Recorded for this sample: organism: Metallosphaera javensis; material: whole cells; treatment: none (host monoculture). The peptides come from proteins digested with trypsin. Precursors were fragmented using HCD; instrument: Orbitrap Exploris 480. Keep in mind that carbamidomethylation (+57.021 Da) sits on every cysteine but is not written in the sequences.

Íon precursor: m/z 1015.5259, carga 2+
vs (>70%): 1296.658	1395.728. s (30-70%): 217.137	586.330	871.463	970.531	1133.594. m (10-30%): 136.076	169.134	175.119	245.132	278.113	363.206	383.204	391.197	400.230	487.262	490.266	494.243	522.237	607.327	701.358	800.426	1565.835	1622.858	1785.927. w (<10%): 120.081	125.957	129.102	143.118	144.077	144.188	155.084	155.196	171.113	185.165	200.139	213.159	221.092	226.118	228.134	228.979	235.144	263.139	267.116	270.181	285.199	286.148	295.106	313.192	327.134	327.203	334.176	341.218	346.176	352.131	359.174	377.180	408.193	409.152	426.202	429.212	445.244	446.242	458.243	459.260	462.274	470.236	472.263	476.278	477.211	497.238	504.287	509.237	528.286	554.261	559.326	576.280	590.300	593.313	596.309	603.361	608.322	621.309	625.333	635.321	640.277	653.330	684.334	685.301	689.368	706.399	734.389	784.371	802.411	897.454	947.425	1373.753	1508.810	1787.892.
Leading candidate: IMYGGIVYYVAVDVSPQR - confident, 99%
Modifications: none
Calculated mass: 2029.0343 Da
Assigned peaks: y1 +R at 175.119, y3 +PQ at 400.230, y4 +S at 487.262, y5 +V at 586.330, y6 +D at 701.358, y7 +V at 800.426, y8 +A at 871.463, y9 +V at 970.531, y10 +Y at 1133.594, y11 +Y at 1296.658, y12 +V at 1395.728, y13 +I at 1508.810, y14 +G at 1565.835, y15 +G at 1622.858, y16 +Y at 1785.927, b2 +IM at 245.132, b3 +Y at 408.193, b5 +GG at 522.237, b6 +I at 635.321, b7 +V at 734.389, b8 +Y at 897.454, y2-NH3 at 286.148, y3-NH3 at 383.204, y4-NH3 at 470.236, y6-NH3 at 684.334, y12-H2O^2 at 689.368, a2 at 217.137, a5 at 494.243, a6 at 607.327, a7 at 706.399, int GI-CO at 143.118, int GI at 171.113, int IV-CO at 185.165, int IV at 213.159, int YG at 221.092, int PQ at 226.118, int GGI at 228.134, int VY-CO at 235.144, int VY at 263.139, int GIV at 270.181, int YGG at 278.113, int YY at 327.134, int GGIV at 327.203, int YVA at 334.176, int MYG at 352.131, int YGGI at 391.197, int MYGG at 409.152, int VYY at 426.202, int YYVA at 497.238, imm Y at 136.076